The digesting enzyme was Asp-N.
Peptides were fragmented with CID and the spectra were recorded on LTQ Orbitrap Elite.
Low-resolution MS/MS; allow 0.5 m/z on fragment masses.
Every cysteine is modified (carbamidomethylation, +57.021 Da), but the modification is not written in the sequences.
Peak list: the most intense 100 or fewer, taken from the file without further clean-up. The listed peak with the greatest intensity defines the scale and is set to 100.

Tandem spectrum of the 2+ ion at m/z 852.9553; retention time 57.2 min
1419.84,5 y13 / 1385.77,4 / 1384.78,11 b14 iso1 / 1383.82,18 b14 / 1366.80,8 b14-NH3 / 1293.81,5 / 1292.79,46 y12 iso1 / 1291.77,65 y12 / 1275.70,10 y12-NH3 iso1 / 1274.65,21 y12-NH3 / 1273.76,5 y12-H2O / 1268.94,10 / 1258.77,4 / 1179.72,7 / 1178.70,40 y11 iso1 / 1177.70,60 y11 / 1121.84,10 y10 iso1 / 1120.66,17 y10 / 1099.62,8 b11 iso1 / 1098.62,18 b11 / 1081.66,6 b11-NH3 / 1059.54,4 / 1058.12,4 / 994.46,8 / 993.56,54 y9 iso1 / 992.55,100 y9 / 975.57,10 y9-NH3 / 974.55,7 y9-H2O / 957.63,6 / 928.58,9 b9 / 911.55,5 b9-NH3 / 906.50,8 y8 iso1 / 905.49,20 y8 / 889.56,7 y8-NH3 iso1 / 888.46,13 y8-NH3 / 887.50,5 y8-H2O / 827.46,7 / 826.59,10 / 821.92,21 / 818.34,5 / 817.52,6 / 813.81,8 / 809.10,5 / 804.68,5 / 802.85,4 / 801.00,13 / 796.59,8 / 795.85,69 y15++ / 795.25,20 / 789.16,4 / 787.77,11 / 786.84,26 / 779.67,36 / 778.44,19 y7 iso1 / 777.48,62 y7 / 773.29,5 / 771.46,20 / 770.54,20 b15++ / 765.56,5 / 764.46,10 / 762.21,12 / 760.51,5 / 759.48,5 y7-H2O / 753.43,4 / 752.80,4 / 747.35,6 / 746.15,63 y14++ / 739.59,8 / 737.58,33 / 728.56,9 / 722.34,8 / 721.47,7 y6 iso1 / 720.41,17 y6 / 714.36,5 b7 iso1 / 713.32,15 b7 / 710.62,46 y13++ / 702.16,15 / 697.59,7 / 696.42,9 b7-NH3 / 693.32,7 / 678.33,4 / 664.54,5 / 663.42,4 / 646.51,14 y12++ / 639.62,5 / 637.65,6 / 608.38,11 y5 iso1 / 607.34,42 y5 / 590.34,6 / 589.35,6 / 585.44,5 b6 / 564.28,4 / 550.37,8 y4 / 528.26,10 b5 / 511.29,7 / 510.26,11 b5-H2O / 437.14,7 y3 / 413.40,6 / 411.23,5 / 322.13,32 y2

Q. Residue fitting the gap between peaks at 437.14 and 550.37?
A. The gap amounts to 113.23; the matching residue is leucine or isoleucine (L/I) at residue mass 113.08.

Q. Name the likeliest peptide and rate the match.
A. DVAKNGKSQGLGLDRF
Match probability: 99%

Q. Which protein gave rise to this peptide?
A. Hydroxymethylglutaryl-CoA synthase (hcs1, P54874), residues 229 to 244.

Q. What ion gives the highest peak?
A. The annotation at m/z 992.55 is y9, which stands for the last 9 residues (SQGLGLDRF), charge 1+.

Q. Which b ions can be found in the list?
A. b5, b6, b7, b9, b11, b14 and b15.

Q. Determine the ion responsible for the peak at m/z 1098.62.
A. m/z 1098.62 is due to b11, that is, the first 11 residues (DVAKNGKSQGL), charge 1+.